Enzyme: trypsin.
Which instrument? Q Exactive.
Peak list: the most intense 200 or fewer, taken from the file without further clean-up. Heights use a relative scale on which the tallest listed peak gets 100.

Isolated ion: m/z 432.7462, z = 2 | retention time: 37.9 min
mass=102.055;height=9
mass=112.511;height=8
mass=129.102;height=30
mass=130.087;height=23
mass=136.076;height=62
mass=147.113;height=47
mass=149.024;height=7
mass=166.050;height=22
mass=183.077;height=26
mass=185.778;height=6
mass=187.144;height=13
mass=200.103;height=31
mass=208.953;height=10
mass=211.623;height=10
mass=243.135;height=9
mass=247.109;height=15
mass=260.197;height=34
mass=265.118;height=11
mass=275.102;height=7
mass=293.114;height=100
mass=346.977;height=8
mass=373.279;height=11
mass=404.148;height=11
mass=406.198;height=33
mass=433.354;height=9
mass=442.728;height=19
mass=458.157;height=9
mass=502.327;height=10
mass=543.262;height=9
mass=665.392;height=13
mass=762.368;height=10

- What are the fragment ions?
  imm(E) 102.055, y(1)-H2O 129.102, y(1)-NH3 130.087, imm(Y) 136.076, y(1) 147.113, b(2)-NH3 183.077, b(2) 200.103, internal-EL 243.135, y(2) 260.197, internal-YE-CO 265.118, internal-YE-H2O 275.102, internal-YE 293.114, y(3) 373.279, internal-YEL 406.198, y(4) 502.327, y(5) 665.392

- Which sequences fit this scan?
  1) AQYELLK: 99%

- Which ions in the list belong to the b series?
  b2.

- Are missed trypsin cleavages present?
  None were missed.